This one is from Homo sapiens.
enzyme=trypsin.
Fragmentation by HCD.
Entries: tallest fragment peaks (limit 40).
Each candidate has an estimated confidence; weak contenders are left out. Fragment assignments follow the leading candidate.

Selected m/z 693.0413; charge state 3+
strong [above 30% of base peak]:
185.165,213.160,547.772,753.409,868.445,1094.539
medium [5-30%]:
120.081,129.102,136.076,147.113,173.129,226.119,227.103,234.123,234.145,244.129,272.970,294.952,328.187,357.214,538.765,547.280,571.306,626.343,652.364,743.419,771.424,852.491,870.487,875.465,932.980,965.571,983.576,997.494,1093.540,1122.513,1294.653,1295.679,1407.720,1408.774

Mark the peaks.
immonium F (120.081), y1-H2O (129.102), y1 (147.113), a2 (185.165), b2 (213.160), int. PQ[+0.9840] (227.103), y2 (234.145), int. DK (244.129), b3 (328.187), int. DKL (357.214), y10-H2O 2+ (538.765), y10 2+ (547.772), y6 (652.364), y7 (753.409), b8-H2O (852.491), y8 (868.445), b8 (870.487), y16 2+ (875.465), y17 2+ (932.980), b9-H2O (965.571), b9 (983.576), y9 (997.494), y10 (1094.539), y12 (1294.653), y13 (1407.720)

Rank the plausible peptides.
LVDVDKLSLPQ[+0.9840]DTGTFISK (confident, 99%)

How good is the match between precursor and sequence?
Since the calculated m/z is 693.0403, the error works out to +1.5 ppm.

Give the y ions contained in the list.
y1, y2, y6, y7, y8, y9, y10, y12, y13, y16 and y17.

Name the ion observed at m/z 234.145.
The signal at m/z 234.145 corresponds to y2, namely the last 2 residues (SK), charge 1+.

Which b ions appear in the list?
b2, b3, b8 and b9.